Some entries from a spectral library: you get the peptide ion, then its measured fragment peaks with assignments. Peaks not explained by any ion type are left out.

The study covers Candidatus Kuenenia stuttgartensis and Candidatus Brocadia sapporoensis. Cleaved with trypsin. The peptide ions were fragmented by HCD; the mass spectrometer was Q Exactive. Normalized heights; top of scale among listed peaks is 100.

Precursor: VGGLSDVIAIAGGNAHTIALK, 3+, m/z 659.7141
147.113 : 52 [y1], 157.098 : 53 [b2], 214.120 : 100 [b3], 228.135 : 27 [GGL internal], 302.136 : 51 [SDV internal]
331.236 : 19 [y3], 373.175 : 20 [GLSD internal], 399.228 : 16 [DVIA internal], 415.222 : 22 [LSDV internal], 491.280 : 22 [y10^2]
511.257 : 17 [b6-H2O], 526.798 : 36 [y11^2], 529.265 : 23 [b6], 545.370 : 17 [y5], 682.428 : 21 [y6]
981.554 : 68 [y10], 1052.588 : 99 [y11], 1165.672 : 37 [y12]
Estimated probability: 0.99

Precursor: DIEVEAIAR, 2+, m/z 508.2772
72.082 : 20 [imm. V], 84.045 : 5 [imm. E-H2O], 86.097 : 42 [imm. L/I], 88.040 : 5 [a1], 102.056 : 10 [imm. E]
112.088 : 2 [imm. R-NH3], 157.134 : 1 [AI-CO internal], 158.093 : 3 [y1-NH3], 173.092 : 1 [EA-CO internal], 175.120 : 17 [y1]
185.130 : 2 [AI internal], 201.087 : 3 [EA internal], 201.124 : 100 [a2], 211.108 : 3 [b2-H2O], 229.118 : 21 [b2]
246.157 : 7 [y2], 300.157 : 2 [VEA internal], 340.152 : 4 [b3-H2O], 342.215 : 1 [y3-NH3], 358.162 : 9 [b3]
359.241 : 4 [y3], 429.199 : 2 [EVEA internal], 430.279 : 13 [y4], 541.310 : 2 [y5-H2O], 559.323 : 17 [y5]
658.391 : 17 [y6], 769.429 : 3 [y7-H2O], 787.434 : 21 [y7]
Estimated probability: 0.99

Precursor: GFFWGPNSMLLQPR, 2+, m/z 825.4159
120.081 : 100 [imm. F], 155.081 : 3 [GP internal], 158.092 : 2 [y1-NH3], 159.091 : 49 [imm. W], 175.119 : 16 [y1]
177.102 : 21 [a2], 184.108 : 2 [PN-CO internal], 187.086 : 3 [b2-H2O], 205.097 : 21 [b2], 212.102 : 8 [PN internal]
244.108 : 3 [WG internal], 255.144 : 8 [y2-NH3], 269.124 : 3 [GPN internal], 272.171 : 37 [y2], 281.124 : 3 [PNS-H2O internal]
299.134 : 4 [PNS internal], 332.163 : 2 [SML internal], 334.154 : 10 [b3-H2O], 352.165 : 11 [b3], 382.219 : 2 [y3-H2O]
383.203 : 3 [y3-NH3], 391.175 : 4 [FWG internal], 400.229 : 14 [y3], 513.313 : 11 [y4], 538.243 : 4 [b4]
543.259 : 3 [PNSML internal], 567.271 : 2 [a5], 595.264 : 4 [b5], 626.397 : 14 [y5], 656.343 : 2 [PNSMLL internal]
757.437 : 9 [y6], 844.468 : 11 [y7], 958.511 : 8 [y8], 1038.537 : 3 [y9-NH3], 1055.564 : 44 [y9]
1095.559 : 3 [y10-NH3], 1112.585 : 77 [y10], 1298.664 : 18 [y11]
Estimated probability: 0.99

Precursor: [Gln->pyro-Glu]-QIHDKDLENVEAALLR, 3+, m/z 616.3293
175.120 : 100 [y1], 197.130 : 46 [a2], 271.179 : 15 [y2-NH3], 288.204 : 18 [y2], 362.183 : 15 [b3]
472.328 : 23 [y4], 477.214 : 17 [b4], 543.364 : 65 [y5], 654.396 : 14 [y6-H2O], 672.407 : 91 [y6]
720.338 : 14 [b6], 771.482 : 14 [y7], 885.532 : 18 [y8], 962.479 : 20 [b8]
Estimated probability: 0.99

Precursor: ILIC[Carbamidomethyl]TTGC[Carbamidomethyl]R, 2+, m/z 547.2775
133.043 : 8 [imm. C(cam)], 158.092 : 3 [y1-NH3], 175.118 : 23 [y1], 199.180 : 100 [a2], 218.059 : 3 [GC[Carbamidomethyl] internal]
227.175 : 63 [b2], 274.121 : 5 [IC[Carbamidomethyl] internal], 318.122 : 7 [y2-NH3], 335.148 : 3 [y2], 375.144 : 5 [y3-NH3]
392.170 : 7 [y3], 493.217 : 12 [y4], 594.265 : 44 [y5], 736.284 : 4 [y6-H2O], 754.295 : 76 [y6]
867.378 : 61 [y7], 980.463 : 17 [y8]
Estimated probability: 0.99